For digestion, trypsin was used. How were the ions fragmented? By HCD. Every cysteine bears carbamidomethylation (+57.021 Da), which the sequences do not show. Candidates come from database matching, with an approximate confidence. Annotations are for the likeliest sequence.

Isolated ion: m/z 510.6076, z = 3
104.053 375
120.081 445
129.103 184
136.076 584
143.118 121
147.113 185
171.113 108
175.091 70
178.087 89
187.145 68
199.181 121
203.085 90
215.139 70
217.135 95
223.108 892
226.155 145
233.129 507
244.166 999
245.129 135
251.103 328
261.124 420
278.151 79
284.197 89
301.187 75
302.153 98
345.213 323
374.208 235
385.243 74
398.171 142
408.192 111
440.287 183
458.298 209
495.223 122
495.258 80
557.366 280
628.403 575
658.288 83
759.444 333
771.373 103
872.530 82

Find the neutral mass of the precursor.
Result 1528.801 Da; calc: (m/z − 1.00728) × 3.

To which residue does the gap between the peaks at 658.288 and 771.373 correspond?
Subtraction gives 113.085, which matches the residue mass of leucine or isoleucine (L/I) (113.084).

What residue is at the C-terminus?
Lysine, i.e. K.

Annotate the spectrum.
| m/z | ion |
|---|---|
| 147.11 | y1 |
| 244.17 | y2 |
| 345.21 | y3 |
| 458.30 | y4 |
| 557.37 | y5 |
| 628.40 | y6 |
| 759.44 | y7 |
| 872.53 | y8 |
| 251.10 | b2 |
| 398.17 | b3 |
| 495.22 | b4 |
| 658.29 | b5 |
| 771.37 | b6 |
| 129.10 | y1-H2O |
| 226.16 | y2-H2O |
| 440.29 | y4-H2O |
| 223.11 | a2 |
| 143.12 | internal AV-CO |
| 171.11 | internal AV |
| 175.09 | internal MA-CO |
| 187.15 | internal LT-CO |
| 203.09 | internal MA |
| 215.14 | internal LT |
| 217.14 | internal FP-CO |
| 233.13 | internal PY-CO |
| 245.13 | internal FP |
| 261.12 | internal PY |
| 284.20 | internal AVL |
| 302.15 | internal MAV |
| 374.21 | internal PYL |
| 385.24 | internal AVLT |
| 408.19 | internal YFP |
| 104.05 | imm. M |
| 120.08 | imm. F |
| 136.08 | imm. Y |

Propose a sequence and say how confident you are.
SYFPYLMAVLTPK - near certain

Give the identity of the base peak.
What appears at m/z 244.166 is y2, namely the last 2 residues (PK), charge 1+.

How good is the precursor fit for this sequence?
The calculated m/z comes out at 510.6073, for an error of +0.7 ppm.